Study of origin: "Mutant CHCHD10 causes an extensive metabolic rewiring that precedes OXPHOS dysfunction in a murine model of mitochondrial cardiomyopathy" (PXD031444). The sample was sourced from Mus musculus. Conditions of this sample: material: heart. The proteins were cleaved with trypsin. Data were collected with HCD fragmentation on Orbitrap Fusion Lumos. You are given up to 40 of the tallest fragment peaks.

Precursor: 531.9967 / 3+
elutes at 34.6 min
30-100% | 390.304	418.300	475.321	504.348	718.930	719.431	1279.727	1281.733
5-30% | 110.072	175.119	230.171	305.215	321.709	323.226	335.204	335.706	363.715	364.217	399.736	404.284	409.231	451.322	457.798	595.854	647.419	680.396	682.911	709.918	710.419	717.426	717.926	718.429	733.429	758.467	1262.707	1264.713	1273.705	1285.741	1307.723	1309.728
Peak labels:
y1	175.12
y5^2+	457.80
y7^2+	595.85
b1	404.28
b3	680.40
b4^2+	409.23
y3-NH3	647.42
H immonium	110.07
intact tag	305.22
Possible identities:
1. [TMTpro]-VFEHIGK[TMTpro]R: 0.90
Molecular formula: C61[13C]14H122N16[15N]4O17; Matched intensity: 14%; Bond coverage: 4 of 7